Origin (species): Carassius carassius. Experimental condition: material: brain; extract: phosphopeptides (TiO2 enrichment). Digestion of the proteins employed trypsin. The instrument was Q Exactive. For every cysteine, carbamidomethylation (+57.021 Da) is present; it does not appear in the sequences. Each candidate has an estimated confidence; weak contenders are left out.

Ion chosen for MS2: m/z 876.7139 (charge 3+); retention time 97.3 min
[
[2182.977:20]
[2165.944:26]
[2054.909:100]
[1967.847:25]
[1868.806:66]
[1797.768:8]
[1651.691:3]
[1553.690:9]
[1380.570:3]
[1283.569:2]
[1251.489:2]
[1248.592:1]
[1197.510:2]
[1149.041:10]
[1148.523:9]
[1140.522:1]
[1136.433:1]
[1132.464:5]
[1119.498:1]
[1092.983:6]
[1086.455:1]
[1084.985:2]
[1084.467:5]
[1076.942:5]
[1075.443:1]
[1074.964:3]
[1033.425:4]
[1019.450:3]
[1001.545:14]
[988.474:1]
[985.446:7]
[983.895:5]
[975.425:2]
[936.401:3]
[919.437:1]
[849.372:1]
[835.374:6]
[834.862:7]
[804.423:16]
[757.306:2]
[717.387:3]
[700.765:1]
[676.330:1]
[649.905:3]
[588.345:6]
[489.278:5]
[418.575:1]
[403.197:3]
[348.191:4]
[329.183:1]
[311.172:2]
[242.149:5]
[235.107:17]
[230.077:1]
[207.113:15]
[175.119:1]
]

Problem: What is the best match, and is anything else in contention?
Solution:
1. AYLQSVAEDRDYMS(ph)DSEVSNIR, probability 99%

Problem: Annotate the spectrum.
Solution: 175.119 y1, 489.278 y4, 588.345 y5, 717.387 y6, 804.423 y7, 919.437 y8, 1086.455 y9, 1380.570 y11, 1651.691 y13, 983.895 y16^2, 1033.425 y17^2, 1076.942 y18^2, 1197.510 y20^2, 235.107 b2, 348.191 b3, 1248.592 b11, 988.474 y9-H3PO4, 1119.498 y10-H3PO4, 1553.690 y13-H3PO4, 834.862 y14-H3PO4^2, 1797.768 y15-H3PO4, 1868.806 y16-H3PO4, 1967.847 y17-H3PO4, 2054.909 y18-H3PO4, 2182.977 y19-H3PO4, 1132.464 y19-NH3^2, 1148.523 y20-H3PO4^2, 207.113 a2, 242.149 internal LQ, 311.172 internal LQS-H2O, 329.183 internal LQS

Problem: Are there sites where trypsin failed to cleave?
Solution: Missed cleavage count: 1; located after R10.

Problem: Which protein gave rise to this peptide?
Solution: Protein piccolo (pcloa, A0A6P6MH76, Carassius auratus), residues 3559 to 3580; it is shared, with other genes numbering 2.